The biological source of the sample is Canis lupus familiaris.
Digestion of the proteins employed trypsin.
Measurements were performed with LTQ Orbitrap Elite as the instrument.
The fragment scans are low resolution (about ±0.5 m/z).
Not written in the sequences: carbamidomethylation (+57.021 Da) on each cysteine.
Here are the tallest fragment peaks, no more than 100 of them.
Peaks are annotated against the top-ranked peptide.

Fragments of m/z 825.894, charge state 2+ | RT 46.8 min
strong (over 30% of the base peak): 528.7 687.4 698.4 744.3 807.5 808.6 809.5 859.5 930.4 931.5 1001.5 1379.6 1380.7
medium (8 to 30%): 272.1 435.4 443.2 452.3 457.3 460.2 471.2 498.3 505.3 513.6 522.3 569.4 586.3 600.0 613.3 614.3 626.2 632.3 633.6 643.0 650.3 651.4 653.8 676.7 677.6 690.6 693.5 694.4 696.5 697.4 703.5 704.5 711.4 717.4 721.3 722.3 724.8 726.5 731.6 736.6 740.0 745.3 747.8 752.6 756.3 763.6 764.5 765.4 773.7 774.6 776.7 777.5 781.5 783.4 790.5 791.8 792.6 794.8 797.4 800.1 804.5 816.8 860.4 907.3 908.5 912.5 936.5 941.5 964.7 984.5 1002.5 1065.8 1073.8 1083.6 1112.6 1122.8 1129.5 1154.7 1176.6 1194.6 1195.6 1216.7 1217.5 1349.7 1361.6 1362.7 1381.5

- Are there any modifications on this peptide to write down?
  No, there is none to report.

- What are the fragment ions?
  1379.6	y13
744.3	y7
930.4	y9
1001.5	y10
859.5	y8
1380.7	y13 13C
931.5	y9 13C
687.4	y6
457.3	y4
1361.6	b14-H2O or y13-H2O
860.4	y8 13C
907.3	b9
1216.7	y12
586.3	y5
790.5	y15++
721.3	b7
1002.5	y10 13C
816.8	p-H2O++
272.1	y2 or b3
745.3	y7 13C
792.6	b8
908.5	b9 13C
632.3	b6-H2O
1176.6	b12-H2O
650.3	b6
435.4	b4
522.3	b5
740.0	y14++
722.3	b7 13C
1194.6	b12
1129.5	y11

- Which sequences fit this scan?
  ATVYSQAADGTEGQPR
Confidence: secure, 99%

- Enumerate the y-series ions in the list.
  y4, y5, y6, y7, y8, y9, y10, y11, y12, y13, y14 and y15.